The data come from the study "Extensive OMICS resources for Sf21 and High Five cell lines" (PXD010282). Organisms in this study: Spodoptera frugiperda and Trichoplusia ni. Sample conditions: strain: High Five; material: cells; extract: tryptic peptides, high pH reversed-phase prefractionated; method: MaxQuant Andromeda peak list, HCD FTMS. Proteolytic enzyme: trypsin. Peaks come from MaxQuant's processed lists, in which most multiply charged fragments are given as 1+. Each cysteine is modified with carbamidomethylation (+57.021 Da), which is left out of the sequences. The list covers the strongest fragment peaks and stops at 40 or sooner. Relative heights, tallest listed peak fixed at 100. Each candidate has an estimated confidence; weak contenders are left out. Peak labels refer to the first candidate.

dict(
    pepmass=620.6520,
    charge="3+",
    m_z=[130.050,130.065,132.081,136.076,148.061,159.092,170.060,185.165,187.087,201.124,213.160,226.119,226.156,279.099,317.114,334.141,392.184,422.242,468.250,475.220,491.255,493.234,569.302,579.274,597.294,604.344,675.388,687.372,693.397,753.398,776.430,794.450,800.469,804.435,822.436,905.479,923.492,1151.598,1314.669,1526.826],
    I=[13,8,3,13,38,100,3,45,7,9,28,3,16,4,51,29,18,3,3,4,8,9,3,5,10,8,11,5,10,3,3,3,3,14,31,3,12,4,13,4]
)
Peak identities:
y1	148.061
y2	334.141
b2	213.160
b4	491.255
b5	604.344
b14	1526.826
y1-H2O	130.050
b6-H2O	687.372
a2	185.165
internal PK	226.156
internal YD	279.099
internal LYD	392.184
internal PPATT	468.250
internal YDLT	493.234
internal PPATTE	597.294
imm(Y)	136.076
imm(W)	159.092
Proposed sequence: VLYDLTPKPPATTEWE (very likely)
PTMs: none
Formula: C87H130N18O27
Monoisotopic mass: 1858.9353 Da
Explained intensity: 63%
Order not fixed by the main ion series: V1-L2, Y3-D4, T6-E14